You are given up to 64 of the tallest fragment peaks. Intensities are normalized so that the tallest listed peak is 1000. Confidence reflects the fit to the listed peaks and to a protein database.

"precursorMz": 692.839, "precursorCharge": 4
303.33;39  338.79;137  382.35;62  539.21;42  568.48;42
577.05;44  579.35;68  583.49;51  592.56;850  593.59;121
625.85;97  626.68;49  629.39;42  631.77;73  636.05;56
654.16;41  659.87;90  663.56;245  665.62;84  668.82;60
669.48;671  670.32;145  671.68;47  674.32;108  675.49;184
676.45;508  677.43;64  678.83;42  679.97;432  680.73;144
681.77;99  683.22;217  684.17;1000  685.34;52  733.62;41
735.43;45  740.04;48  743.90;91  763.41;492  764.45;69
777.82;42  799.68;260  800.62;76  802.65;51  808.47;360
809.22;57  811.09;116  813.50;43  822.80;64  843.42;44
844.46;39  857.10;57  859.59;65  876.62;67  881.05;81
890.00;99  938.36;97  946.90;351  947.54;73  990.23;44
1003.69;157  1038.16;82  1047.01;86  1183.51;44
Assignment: QFHNM[+15.9949]KPNAVGFVEYNLSPFEQR
Probability: 98%
Mods: oxidation on M5 | Calculated monoisotopic mass: 2767.3177 Da | Explained intensity: 52%
Ion assignments: 303.33: y2 | 338.79: y5++ | 382.35: y6++ | 579.35: y4 | 592.56: b10++ | 669.48: b17+++ | 674.32: b5 | 676.45: y5 | 677.43: y5 iso1 | 743.90: b13++ | 763.41: y6 | 764.45: y6 iso1 | 799.68: b14-H2O++ | 808.47: b14++ | 876.62: y7 | 881.05: b15-H2O++ or y22+++ | 890.00: b15++ | 938.36: b16-H2O++ or b16-NH3++ | 946.90: b16++ | 1003.69: b17++ | 1038.16: b18-H2O++ | 1047.01: b18++ | 1183.51: b10

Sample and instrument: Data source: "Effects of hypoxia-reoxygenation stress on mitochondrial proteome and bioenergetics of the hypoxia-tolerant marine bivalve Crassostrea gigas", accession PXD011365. The sample was taken from Magallana gigas. Sample details: material: gill mitochondria. The digest was prepared with trypsin. Ions fragmented via CID. Fragment m/z values are accurate only to about 0.5.